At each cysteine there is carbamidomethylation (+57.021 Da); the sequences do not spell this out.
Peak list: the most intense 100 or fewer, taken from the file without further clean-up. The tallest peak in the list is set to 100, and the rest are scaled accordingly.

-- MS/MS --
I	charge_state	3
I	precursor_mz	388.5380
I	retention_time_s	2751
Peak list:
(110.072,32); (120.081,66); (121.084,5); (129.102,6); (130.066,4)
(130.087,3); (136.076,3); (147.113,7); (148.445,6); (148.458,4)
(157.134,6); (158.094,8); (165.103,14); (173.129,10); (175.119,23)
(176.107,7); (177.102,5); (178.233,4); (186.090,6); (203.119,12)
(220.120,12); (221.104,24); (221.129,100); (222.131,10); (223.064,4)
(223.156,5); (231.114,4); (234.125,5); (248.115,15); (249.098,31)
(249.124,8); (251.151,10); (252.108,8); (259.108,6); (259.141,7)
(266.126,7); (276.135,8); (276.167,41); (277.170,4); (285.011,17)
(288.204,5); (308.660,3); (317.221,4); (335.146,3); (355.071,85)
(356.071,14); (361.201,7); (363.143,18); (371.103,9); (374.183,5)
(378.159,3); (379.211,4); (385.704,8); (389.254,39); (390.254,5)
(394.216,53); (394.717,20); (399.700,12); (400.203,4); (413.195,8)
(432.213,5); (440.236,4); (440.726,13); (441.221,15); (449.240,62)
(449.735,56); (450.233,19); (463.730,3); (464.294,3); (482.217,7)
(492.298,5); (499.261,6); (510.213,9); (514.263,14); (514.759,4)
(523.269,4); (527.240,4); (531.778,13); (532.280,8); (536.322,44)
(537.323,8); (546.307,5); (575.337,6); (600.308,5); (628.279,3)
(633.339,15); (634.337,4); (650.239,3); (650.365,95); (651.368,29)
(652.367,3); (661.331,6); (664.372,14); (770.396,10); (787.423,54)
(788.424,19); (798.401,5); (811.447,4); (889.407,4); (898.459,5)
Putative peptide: TFQHNFLTR
Probability correct: 99%
Mods: none | Formula: C53H78N16O14 | Mass error: +3.3 ppm | Backbone bonds with an ion: 7 of 8 | Stretches of unproven order: F6-L7
Interpreted peaks: 110.072 imm. H, 120.081 imm. F, 121.084 imm. F 13C, 158.094 y1-17, 175.119 y1, 221.129 a2, 222.131 a2 13C, 231.114 b2-18, 249.124 b2, 252.108 int HN, 259.141 y2-17, 266.126 int QH, 276.135 int FQ, 276.167 y2, 277.170 y2 13C, 385.704 y6-17^2, 394.216 y6^2, 394.717 y6^2 13C, 413.195 int FQH, 449.240 y7-18^2, 449.735 y7-17^2, 450.233 y7-17^2 13C, 523.269 y8-17^2, 527.240 int FQHN, 531.778 y8^2, 532.280 y8^2 13C, 536.322 y4, 537.323 y4 13C, 633.339 y5-17, 634.337 y5-17 13C, 650.365 y5, 651.368 y5 13C, 652.367 y5 13C2, 770.396 y6-17, 787.423 y6, 788.424 y6 13C, 898.459 y7-17

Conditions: Digestion: trypsin. Note that the data were acquired on Orbitrap Fusion Lumos with HCD fragmentation.